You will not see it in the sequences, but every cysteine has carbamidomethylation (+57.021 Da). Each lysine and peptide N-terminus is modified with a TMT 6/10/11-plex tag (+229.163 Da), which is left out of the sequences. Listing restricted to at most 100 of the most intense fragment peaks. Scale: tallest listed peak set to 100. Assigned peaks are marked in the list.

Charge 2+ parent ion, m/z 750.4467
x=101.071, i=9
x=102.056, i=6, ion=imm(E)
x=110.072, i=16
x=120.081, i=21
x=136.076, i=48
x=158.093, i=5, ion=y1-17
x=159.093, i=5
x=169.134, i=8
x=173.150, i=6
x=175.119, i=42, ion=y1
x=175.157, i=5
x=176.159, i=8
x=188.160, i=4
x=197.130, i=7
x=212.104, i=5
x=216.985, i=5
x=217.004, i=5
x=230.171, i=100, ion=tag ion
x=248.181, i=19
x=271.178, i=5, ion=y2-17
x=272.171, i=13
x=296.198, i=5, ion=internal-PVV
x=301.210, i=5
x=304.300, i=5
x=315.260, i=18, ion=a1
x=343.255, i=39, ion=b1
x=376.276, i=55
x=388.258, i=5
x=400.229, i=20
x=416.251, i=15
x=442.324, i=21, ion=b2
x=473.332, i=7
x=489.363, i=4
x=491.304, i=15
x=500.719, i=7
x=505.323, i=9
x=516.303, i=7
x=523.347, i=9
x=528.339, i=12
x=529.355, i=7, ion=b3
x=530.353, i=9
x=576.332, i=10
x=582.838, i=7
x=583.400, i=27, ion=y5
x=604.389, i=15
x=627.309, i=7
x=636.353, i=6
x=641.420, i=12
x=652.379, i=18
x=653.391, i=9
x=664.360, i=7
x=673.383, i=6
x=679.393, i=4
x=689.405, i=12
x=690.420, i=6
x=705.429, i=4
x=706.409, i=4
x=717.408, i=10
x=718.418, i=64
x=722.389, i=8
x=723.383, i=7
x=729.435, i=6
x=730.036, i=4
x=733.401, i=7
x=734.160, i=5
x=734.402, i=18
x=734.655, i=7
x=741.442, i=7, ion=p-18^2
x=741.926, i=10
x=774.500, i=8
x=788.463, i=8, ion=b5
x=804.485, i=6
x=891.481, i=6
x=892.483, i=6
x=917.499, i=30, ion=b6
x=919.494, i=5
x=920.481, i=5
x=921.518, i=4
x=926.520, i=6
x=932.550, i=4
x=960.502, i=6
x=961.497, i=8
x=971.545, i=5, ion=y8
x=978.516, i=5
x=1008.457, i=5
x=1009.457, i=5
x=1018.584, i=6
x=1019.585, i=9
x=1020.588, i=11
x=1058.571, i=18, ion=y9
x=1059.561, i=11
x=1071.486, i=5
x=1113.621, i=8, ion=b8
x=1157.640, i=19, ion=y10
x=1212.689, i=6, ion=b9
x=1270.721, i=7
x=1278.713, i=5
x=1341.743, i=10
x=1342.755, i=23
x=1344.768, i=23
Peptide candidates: {"LVSCVEPVVLR": "almost certain, 99%"}
Elemental formula: C64[13C]4H119N16[15N]O18S; Calculated mass: 1498.8744 Da; Backbone bonds with an ion: 8 of 10; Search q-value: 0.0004; Species: Rattus norvegicus

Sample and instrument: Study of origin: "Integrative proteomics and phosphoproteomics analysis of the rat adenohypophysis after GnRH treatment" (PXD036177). The sample was obtained from Rattus norvegicus. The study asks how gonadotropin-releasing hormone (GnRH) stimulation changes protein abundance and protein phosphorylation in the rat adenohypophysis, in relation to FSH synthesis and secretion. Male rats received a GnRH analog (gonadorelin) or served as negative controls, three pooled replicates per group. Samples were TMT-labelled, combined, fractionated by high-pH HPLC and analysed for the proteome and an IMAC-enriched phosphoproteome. Sample details: material: adenohypophysis; multiplexed conditions: negative control and GnRH (gonadorelin) treated. The proteins were cleaved with trypsin. The measurements used Q Exactive HF as the mass spectrometer and HCD for fragmentation.